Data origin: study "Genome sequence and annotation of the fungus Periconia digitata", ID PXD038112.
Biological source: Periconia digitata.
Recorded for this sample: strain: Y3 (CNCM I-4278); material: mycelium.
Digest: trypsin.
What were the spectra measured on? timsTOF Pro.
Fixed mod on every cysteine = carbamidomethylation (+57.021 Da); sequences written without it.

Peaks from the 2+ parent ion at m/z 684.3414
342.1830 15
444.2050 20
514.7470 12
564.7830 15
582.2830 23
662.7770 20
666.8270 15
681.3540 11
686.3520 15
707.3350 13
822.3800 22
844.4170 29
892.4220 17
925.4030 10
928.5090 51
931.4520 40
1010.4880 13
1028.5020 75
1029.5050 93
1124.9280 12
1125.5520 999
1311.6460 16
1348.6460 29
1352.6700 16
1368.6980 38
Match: LEPPSYVYNASK
How sure: secure, 99%
Other possibilities: -
Modifications: none
Precursor error: -6.3 ppm
Explained intensity: 80%
Bond coverage: 6 of 11
Protein match: NAD(P)-binding protein (PDIGIT_LOCUS13728, A0A9W4XR40)
Protein positions: 312-323
Taxon: Periconia digitata
Stretches of unproven order: L1-E2, Y8-K12
Fragment matches: 582.28 -> y5; 681.35 -> y6; 707.34 -> internal PPSYVY; 844.42 -> y7; 931.45 -> y8; 1010.49 -> y9-18; 1028.50 -> y9; 1029.51 -> y9 isotope; 1125.55 -> y10